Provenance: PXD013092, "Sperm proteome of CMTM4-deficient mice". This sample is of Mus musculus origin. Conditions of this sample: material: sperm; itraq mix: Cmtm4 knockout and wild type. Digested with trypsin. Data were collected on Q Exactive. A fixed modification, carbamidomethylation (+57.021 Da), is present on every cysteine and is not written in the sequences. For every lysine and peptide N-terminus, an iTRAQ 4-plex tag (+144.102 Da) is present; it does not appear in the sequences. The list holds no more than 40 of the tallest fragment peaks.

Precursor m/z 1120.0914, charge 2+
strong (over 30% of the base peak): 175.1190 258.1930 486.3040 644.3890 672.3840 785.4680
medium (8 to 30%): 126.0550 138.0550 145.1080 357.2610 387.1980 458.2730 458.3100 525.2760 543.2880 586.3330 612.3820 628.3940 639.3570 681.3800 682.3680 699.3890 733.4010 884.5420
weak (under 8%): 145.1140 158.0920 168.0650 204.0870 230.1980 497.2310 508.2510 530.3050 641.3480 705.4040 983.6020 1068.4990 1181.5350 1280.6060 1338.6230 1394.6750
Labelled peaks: cleaved tag 145.1080, y1-NH3 158.0920, y1 175.1190, a1 230.1980, b1 258.1930, b2 357.2610, y3 387.1980, a3 458.3100, b3 486.3040, PDVGR internal 525.2760, a4 644.3890, b4 672.3840, y6-H2O 681.3800, y6-NH3 682.3680, y6 699.3890, b5 785.4680, b6 884.5420, b7 983.6020, y12-NH3 1338.6230
Putative peptide: LVEWIVVQCGPDVGRPDR
ID confidence: 99%
Formula: C96[13C]3H159N28[15N]O28S
Error: -0.8 ppm
Explained intensity: 71%
Bonds covered: 10 of 17
Protein: Transgelin (Tagln, P37804)
Residues: 30-47
Species: Mus musculus
Stretches of unproven order: Q8-D12, V13-R15, P16-D17